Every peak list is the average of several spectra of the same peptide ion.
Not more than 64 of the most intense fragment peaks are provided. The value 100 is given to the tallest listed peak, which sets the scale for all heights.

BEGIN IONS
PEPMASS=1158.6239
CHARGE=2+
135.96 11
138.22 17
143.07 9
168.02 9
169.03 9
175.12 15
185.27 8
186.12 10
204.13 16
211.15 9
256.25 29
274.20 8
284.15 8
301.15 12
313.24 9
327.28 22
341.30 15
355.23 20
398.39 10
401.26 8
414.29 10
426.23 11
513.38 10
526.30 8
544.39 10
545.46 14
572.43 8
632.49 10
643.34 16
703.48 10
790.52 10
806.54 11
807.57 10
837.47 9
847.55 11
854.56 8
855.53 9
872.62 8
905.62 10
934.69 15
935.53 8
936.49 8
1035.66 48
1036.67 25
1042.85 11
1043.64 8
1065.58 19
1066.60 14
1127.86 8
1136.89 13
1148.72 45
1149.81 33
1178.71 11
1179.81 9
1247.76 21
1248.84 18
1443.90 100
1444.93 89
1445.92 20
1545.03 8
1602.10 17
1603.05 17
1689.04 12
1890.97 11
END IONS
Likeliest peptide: AALVASN(deam)SGTPVVITSGSASGSIIR
Match probability: 99%
Could also be: nothing close
Elemental formula: C98H170N28O36
Calculated mass: 2315.2333 Da
Explained intensity: 61%
Bonds covered: 20 of 24
Stretches of unproven order: P11-V12, G21-S22
Marked peaks: {"143.07": "b2", "175.12": "y1", "256.25": "b3", "327.28": "a4", "355.23": "b4", "398.39": "a5", "401.26": "y3", "426.23": "b5", "513.38": "b6", "545.46": "y5", "632.49": "y6", "703.48": "y7", "790.52": "y8", "847.55": "y9", "855.53": "b10-H2O", "934.69": "y10", "935.53": "y10 M+1", "1035.66": "y11", "1036.67": "y11 M+1", "1148.72": "y12", "1247.76": "y13", "1248.84": "y13 M+1", "1443.90": "y15", "1444.93": "y15 M+1", "1545.03": "y16", "1602.10": "y17", "1603.05": "y17 M+1", "1689.04": "y18", "1890.97": "y20"}

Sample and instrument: The sample derives from Zea mays. The data were collected using HCD fragmentation. Fragment m/z values are accurate only to about 0.5.